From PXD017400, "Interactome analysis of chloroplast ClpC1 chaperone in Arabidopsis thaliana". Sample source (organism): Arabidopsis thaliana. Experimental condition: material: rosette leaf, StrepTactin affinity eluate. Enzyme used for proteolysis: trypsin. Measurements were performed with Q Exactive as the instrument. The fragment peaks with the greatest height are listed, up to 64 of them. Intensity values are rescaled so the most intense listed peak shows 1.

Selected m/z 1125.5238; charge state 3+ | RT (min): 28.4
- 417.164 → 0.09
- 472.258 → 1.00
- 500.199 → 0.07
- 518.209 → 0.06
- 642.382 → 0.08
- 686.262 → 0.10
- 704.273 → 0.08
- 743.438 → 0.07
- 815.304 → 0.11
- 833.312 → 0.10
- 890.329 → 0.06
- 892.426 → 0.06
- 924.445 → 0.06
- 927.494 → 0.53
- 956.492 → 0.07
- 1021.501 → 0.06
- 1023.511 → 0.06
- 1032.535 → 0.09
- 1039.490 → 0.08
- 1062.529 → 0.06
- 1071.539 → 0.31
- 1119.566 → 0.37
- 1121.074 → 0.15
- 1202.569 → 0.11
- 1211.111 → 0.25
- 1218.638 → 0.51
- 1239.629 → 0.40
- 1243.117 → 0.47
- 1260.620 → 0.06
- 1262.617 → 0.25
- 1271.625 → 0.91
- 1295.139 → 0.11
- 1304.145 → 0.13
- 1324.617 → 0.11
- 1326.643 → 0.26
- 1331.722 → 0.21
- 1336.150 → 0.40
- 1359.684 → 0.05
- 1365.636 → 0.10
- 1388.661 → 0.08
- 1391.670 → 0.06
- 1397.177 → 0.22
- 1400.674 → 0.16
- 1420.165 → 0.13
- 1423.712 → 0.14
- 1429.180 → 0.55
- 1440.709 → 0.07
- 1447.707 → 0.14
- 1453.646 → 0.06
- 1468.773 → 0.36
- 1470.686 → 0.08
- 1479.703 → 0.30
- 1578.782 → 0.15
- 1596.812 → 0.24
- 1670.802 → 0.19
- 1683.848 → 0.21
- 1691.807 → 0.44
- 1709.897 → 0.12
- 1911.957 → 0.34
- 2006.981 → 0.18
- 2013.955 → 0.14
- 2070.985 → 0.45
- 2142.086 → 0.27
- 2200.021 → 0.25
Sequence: AESETGEEGPM(+15.99)VTESDIQHIVSSW(+15.99)TGIPVEK, favoured
Neutral mass: 3373.550 Da
Explained peaks: y6 = 642.382, y9 = 1032.535, y10 = 1119.566, y11 = 1218.638, y12 = 1331.722, y13 = 1468.773, y17++ = 956.492, y19 = 2142.086, y19++ = 1071.539, y20++ = 1121.074, y22++ = 1243.117, y23++ = 1271.625, y24++ = 1336.150, y25++ = 1400.674, y26++ = 1429.180, y27++ = 1479.703, b4 = 417.164, b5 = 518.209, b7 = 704.273, b8 = 833.312, b9 = 890.329, y8-H2O = 927.494, y19-H2O++ = 1062.529, y22-CH4SO++ = 1211.111, y23-CH4SO++ = 1239.629, y23-H2O++ = 1262.617, y24-CH4SO++ = 1304.145, y25-H2O++ = 1391.670, y26-CH4SO++ = 1397.177, y26-H2O++ = 1420.165, y27-CH4SO++ = 1447.707, y27-H2O++ = 1470.686, b5-H2O = 500.199, b7-H2O = 686.262, b8-H2O = 815.304